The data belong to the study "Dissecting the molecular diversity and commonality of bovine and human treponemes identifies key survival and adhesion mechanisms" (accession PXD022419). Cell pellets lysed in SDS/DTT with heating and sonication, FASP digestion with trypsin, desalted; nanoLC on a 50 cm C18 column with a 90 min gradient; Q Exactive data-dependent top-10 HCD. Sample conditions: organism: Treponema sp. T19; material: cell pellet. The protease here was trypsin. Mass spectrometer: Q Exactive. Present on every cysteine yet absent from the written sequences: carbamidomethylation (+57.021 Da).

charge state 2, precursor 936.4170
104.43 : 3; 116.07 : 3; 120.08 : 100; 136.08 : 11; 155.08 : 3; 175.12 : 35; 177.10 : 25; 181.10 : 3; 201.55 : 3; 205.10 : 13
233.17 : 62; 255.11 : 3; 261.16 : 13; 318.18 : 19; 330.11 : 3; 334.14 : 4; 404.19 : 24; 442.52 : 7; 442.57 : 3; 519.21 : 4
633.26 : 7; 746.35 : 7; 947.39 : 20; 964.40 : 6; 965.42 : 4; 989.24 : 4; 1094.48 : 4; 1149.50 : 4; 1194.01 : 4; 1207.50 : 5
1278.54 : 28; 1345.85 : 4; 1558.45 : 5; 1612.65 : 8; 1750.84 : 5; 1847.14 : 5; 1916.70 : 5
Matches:
* FIGFEANEW[Dioxidation]LNDNDR (confidence 0.85)
Formula: C82H114N22O29; Theoretical neutral mass: 1870.8122 Da; Intensity explained: 79%; Bonds covered: 9 of 14; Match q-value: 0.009; From protein: Glutaconate CoA-transferase subunit B (HMPREF9195_01432, A0AA87TER8); Measured neutral mass: 1870.819 Da; Order not fixed by the main ion series: F1-I2, F4-E5, N7-W9, N13-D14
Annotated peaks: 120.08 [immonium F] | 175.12 [y1] | 177.10 [int. GF-CO] | 205.10 [int. GF] | 233.17 [a2] | 261.16 [b2] | 318.18 [b3] | 334.14 [int. GFE] | 404.19 [y3] | 519.21 [y4] | 633.26 [y5] | 746.35 [y6] | 947.39 [y7-NH3] | 1207.50 [y9] | 1278.54 [y10]